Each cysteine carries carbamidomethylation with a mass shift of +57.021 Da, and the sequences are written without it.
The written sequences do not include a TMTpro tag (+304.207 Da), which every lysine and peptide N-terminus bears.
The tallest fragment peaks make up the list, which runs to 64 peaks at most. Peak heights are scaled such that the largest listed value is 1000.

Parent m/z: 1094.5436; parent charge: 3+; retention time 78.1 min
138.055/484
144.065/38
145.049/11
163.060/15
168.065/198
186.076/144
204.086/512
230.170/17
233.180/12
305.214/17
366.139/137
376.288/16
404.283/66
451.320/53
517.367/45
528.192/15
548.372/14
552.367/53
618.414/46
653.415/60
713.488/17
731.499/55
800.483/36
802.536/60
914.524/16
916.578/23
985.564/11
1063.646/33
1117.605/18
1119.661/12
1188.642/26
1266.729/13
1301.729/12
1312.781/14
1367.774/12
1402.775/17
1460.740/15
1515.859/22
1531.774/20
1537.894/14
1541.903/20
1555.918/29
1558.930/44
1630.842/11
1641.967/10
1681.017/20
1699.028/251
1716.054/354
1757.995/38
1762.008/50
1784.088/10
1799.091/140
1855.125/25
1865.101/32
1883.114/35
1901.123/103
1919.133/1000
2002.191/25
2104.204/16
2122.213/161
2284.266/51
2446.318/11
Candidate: VLTLANFTTK with an N-glycan of about 1566 Da, composition not settled, high, 90%
Ion assignments: 138.055 ox HexNAc fragment, 144.065 ox HexNAc fragment, 168.065 ox HexNAc-2H2O, 186.076 ox HexNAc-H2O, 204.086 ox HexNAc, 305.214 intact tag, 366.139 ox HexHexNAc, 376.288 a(1), 404.283 b(1), 451.320 y(1), 517.367 b(2), 528.192 ox Hex2HexNAc, 552.367 y(2), 618.414 b(3), 653.415 y(3), 713.488 b(4)-H2O, 731.499 b(4), 800.483 y(4), 802.536 b(5), 914.524 y(5), 916.578 b(6), 985.564 y(6), 1063.646 b(7), 1312.781 y(9), 1716.054 Y0, 1919.133 Y1, 2122.213 Y2, 2284.266 Y3, 2446.318 Y4

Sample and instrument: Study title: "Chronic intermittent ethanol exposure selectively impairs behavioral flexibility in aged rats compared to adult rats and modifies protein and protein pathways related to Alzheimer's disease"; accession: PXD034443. Sample species: Rattus norvegicus. Recorded for this sample: material: hippocampus; time: aged (70 weeks old at start); tmt mix: ethanol gavage and water gavage rats; fraction: 20. The sample was digested using trypsin. Data acquired on Q Exactive HF.